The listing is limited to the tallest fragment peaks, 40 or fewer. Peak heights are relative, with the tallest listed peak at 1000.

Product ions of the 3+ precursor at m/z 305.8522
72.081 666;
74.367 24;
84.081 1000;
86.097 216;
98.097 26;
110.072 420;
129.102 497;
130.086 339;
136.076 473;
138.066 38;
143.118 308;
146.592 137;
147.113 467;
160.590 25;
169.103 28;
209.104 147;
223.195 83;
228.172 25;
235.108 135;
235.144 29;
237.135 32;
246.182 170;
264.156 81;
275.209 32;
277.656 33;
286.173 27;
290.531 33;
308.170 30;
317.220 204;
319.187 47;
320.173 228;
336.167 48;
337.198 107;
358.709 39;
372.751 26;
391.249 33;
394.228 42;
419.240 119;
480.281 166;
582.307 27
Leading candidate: KAHVYAVK
Estimated confidence: confident, 99%
Also possible: -
Mods: none | Elemental formula: C43H70N12O10 | Precursor mass error: +1.1 ppm | Matched intensity: 82% | Bonds covered: 7 of 7 | Taxon: Verticillium dahliae | Order not shown by the fragments: none
Matched peaks: 147.113 (y1) | 246.182 (y2) | 317.220 (y3) | 480.281 (y4) | 358.709 (y6²⁺) | 394.228 (y7²⁺) | 337.198 (b3) | 169.103 (b3²⁺) | 129.102 (y1-H2O) | 130.086 (y1-NH3) | 228.172 (y2-H2O) | 319.187 (b3-H2O) | 320.173 (b3-NH3) | 160.590 (b3-NH3²⁺) | 419.240 (b4-NH3) | 582.307 (b5-NH3) | 209.104 (internal-AH) | 235.108 (internal-YA) | 237.135 (internal-HV) | 308.170 (internal-AHV) | 72.081 (immonium V) | 84.081 (immonium K-NH3) | 110.072 (immonium H) | 136.076 (immonium Y)

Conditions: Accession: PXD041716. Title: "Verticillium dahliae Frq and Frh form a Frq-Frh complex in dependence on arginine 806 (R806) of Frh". Organism(s): Verticillium dahliae JR2. Recorded for this sample: strain: JR2; material: mycelium; medium: simulated xylem medium; time: 2 days; extract: GFP pull-down eluate. The sample was digested using trypsin. Spectra from Q Exactive HF. Charge deconvolution was applied to those fragments whose charge was readable.